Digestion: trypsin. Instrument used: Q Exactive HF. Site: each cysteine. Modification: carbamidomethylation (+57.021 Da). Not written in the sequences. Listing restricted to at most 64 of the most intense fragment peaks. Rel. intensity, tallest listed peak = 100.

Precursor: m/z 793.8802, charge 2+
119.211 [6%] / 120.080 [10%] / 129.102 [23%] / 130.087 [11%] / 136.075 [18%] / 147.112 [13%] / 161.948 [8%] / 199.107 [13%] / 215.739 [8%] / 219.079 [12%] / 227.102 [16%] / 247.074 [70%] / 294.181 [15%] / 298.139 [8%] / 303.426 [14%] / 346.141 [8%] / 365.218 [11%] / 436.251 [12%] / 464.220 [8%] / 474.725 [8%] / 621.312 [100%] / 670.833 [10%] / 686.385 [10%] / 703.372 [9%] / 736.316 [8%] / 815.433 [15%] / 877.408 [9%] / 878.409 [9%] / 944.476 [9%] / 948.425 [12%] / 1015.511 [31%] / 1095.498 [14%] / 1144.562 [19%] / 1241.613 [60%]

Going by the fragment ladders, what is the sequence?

Neutral precursor mass: 1585.746 Da, from m/z 793.8802 at charge 2+.

y series from the C-terminal end, starting value H2O + H+ (19.018):
y1 147.112: +128.094 = K
y2 294.181: +147.069 = F
y3 365.218: +71.037 = A
y4 436.251: +71.033 = A
y6 686.385: +250.134 = maybe H + L/I; order not shown
y7 815.433: +129.048 = E
y8 944.476: +129.043 = E
y9 1015.511: +71.035 = A
y10 1144.562: +129.051 = E
y11 1241.613: +97.051 = P
Beyond the last y ion, up to the whole peptide (MH+): 345.14 = a gap, left open

Stepping through the b ions from the N-terminus, beginning from a proton (1.007):
b2 247.074: +246.067 = maybe D + M; order not shown
b3 346.141: +99.067 = V

Combined: [246.067 Da]VPEAEE[250.134 Da]AAFK. These steps give only the mass of each gap.

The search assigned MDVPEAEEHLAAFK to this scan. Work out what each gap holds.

The gap of 246.067 is MD, calculated 246.067.
The gap of 250.134 is HL, calculated 250.143.
Calculated mass 1585.745 Da; observed 1585.746 Da.

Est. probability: 0.99
Labelled peaks: F immonium = 120.080; y1-H2O = 129.102; y1-NH3 = 130.087; y1 = 147.112; internal PE-CO = 199.107; a2 = 219.079; internal PE = 227.102; b2 = 247.074; y2 = 294.181; internal PEA = 298.139; b3 = 346.141; y3 = 365.218; y4 = 436.251; y11^2 = 621.312; y12^2 = 670.833; y6 = 686.385; y7 = 815.433; y8 = 944.476; y9 = 1015.511; y10 = 1144.562; y11 = 1241.613